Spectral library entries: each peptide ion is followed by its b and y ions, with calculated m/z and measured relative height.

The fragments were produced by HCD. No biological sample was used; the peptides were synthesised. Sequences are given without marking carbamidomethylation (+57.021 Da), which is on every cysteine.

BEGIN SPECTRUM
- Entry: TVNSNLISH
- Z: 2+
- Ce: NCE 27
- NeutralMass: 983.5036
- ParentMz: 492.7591
peak	mass	Rel. Int.	Annotation
1	156.077	130	y1
2	201.123	350	b2
3	243.109	170	y2
4	315.166	50	b3
5	356.193	90	y3
6	392.701	20	y7²⁺
7	442.235	20	y8²⁺
8	469.277	50	y4
9	583.320	70	y5
10	629.325	40	b6
11	670.352	160	y6
12	784.395	1000	y7
13	883.463	20	y8
END SPECTRUM

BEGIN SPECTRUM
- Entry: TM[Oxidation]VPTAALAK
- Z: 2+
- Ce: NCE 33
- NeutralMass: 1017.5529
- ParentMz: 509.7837
peak	mass	Rel. Int.	Annotation
1	147.113	80	y1
2	218.150	70	y2
3	249.090	950	b2
4	331.234	70	y3
5	336.208	60	y7²⁺
6	348.159	140	b3
7	402.271	50	y4
8	473.308	50	y5
9	574.356	60	y6
10	671.409	1000	y7
11	688.333	10	b7
12	770.477	370	y8
13	917.512	10	y9
END SPECTRUM

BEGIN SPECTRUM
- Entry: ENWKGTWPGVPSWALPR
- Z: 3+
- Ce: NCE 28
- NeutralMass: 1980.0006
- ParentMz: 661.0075
peak	mass	Rel. Int.	Annotation
1	175.119	40	y1
2	244.093	40	b2
3	272.172	60	y2
4	321.690	20	y5²⁺
5	385.256	30	y3
6	413.732	550	y7²⁺
7	430.172	20	b3
8	456.293	130	y4
9	463.266	10	y8²⁺
10	528.749	30	b9²⁺
11	540.303	30	y10²⁺
12	578.283	20	b10²⁺
13	642.372	170	y5
14	712.378	20	y13²⁺
15	716.336	30	b6
16	729.404	200	y6
17	826.457	1000	y7
18	902.416	70	b7
19	926.486	10	y16²⁺
20	982.547	40	y9
21	1056.490	140	b9
22	1079.600	30	y10
23	1155.558	120	b10
END SPECTRUM

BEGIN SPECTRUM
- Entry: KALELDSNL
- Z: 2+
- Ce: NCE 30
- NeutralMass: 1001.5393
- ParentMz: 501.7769
peak	mass	Rel. Int.	Annotation
1	132.102	1000	y1
2	200.139	100	b2
3	246.145	260	y2
4	313.223	70	b3
5	333.177	90	y3
6	335.692	150	b6²⁺
7	379.208	110	b7²⁺
8	436.230	60	b8²⁺
9	442.266	280	b4
10	555.350	300	b5
11	561.288	40	y5
12	670.377	480	b6
13	757.409	390	b7
14	871.452	740	b8
END SPECTRUM

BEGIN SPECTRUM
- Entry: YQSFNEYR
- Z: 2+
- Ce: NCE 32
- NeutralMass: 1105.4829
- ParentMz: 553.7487
peak	mass	Rel. Int.	Annotation
1	175.119	110	y1
2	292.129	320	b2
3	338.182	250	y2
4	379.161	40	b3
5	467.225	50	y3
6	581.268	110	y4
7	728.336	140	y5
8	815.368	1000	y6
9	943.427	80	y7
END SPECTRUM

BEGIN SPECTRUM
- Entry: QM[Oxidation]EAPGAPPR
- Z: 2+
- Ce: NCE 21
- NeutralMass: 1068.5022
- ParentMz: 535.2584
peak	mass	Rel. Int.	Annotation
1	272.172	20	y2
2	276.101	70	b2
3	297.672	150	y6²⁺
4	333.190	20	y7²⁺
5	369.224	680	y3
6	405.144	40	b3
7	440.262	20	y4
8	471.229	20	y9²⁺
9	476.181	130	b4
10	497.283	50	y5
11	594.336	1000	y6
12	665.373	70	y7
13	701.292	110	b7
14	794.416	140	y8
END SPECTRUM

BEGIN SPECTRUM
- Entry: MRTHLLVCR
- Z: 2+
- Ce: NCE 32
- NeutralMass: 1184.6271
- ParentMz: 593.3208
peak	mass	Rel. Int.	Annotation
1	175.119	1000	y1
2	288.149	230	b2
3	320.173	190	b5²⁺
4	335.150	220	y2
5	376.715	310	b6²⁺
6	399.226	320	y6²⁺
7	426.250	230	b7²⁺
8	434.218	190	y3
9	449.750	150	y7²⁺
10	547.302	390	y4
11	639.340	230	b5
12	660.386	330	y5
13	752.424	480	b6
14	797.445	450	y6
15	851.492	330	b7
16	898.493	720	y7
17	1011.523	180	b8
END SPECTRUM

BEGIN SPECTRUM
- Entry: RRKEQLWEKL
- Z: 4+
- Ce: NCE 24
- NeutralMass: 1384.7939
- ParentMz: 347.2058
peak	mass	Rel. Int.	Annotation
1	132.102	180	y1
2	221.156	33	b3²⁺
3	233.473	33	b5³⁺
4	260.197	508	y2
5	271.168	98	b6³⁺
6	285.677	180	b4²⁺
7	288.163	66	y4²⁺
8	333.195	443	b7³⁺
9	344.705	49	y5²⁺
10	349.706	983	b5²⁺
11	376.209	49	b8³⁺
12	389.239	853	y3
13	406.248	1000	b6²⁺
14	418.907	82	b9³⁺
15	499.288	377	b7²⁺
16	563.809	524	b8²⁺
17	575.319	771	y4
18	688.403	49	y5
19	698.406	33	b5
END SPECTRUM

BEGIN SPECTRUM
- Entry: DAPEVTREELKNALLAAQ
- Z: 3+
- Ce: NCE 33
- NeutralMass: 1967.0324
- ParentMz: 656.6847
peak	mass	Rel. Int.	Annotation
1	147.076	1000	y1
2	187.071	90	b2
3	218.114	450	y2
4	284.124	20	b3
5	289.151	50	y3
6	402.235	20	y4
7	413.167	30	b4
8	512.235	20	b5
9	634.828	60	b11²⁺
10	727.368	70	b13²⁺
11	778.444	10	y14²⁺
12	840.452	10	b15²⁺
13	891.491	30	y16²⁺
14	898.427	10	b8
15	1027.469	50	b9
16	1140.553	60	b10
17	1268.648	20	b11
END SPECTRUM

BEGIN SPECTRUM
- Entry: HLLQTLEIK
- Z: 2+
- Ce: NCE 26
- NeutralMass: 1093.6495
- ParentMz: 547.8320
peak	mass	Rel. Int.	Annotation
1	147.113	160	y1
2	251.150	710	b2
3	260.197	380	y2
4	353.716	10	b6²⁺
5	364.234	80	b3
6	389.239	40	y3
7	418.237	60	b7²⁺
8	492.293	50	b4
9	502.324	20	y4
10	593.341	40	b5
11	603.371	80	y5
12	706.425	70	b6
13	731.430	120	y6
14	835.467	490	b7
15	844.514	1000	y7
16	948.551	160	b8
17	957.598	350	y8
END SPECTRUM

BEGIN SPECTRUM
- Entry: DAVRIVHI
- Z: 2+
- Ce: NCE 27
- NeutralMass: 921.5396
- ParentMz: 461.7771
peak	mass	Rel. Int.	Annotation
1	132.102	90	y1
2	187.071	40	b2
3	269.161	350	y2
4	278.166	20	b5²⁺
5	327.700	20	b6²⁺
6	368.229	30	y3
7	368.745	20	y6²⁺
8	396.230	860	b7²⁺
9	404.264	230	y7²⁺
10	442.241	60	b4
11	481.313	20	y4
12	555.325	130	b5
13	637.414	40	y5
14	654.393	1000	b6
15	736.483	40	y6
16	791.452	210	b7
END SPECTRUM

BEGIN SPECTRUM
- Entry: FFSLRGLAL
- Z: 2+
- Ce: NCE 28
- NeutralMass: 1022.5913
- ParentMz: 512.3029
peak	mass	Rel. Int.	Annotation
1	132.102	110	y1
2	203.139	140	y2
3	295.144	200	b2
4	382.176	30	b3
5	411.237	20	b7²⁺
6	438.769	30	y8²⁺
7	446.756	60	b8²⁺
8	529.346	40	y5
9	642.430	70	y6
10	651.361	40	b5
11	729.462	1000	y7
12	821.467	190	b7
13	876.530	180	y8
14	892.504	190	b8
END SPECTRUM

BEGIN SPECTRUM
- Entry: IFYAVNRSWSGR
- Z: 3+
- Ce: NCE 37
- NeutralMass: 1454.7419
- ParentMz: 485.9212
peak	mass	Rel. Int.	Annotation
1	175.119	130	y1
2	232.140	20	y2
3	261.160	90	b2
4	319.172	40	y3
5	374.696	20	y6²⁺
6	431.718	30	y7²⁺
7	481.252	100	y8²⁺
8	505.252	50	y4
9	516.770	280	y9²⁺
10	592.284	120	y5
11	598.302	1000	y10²⁺
12	671.836	470	y11²⁺
END SPECTRUM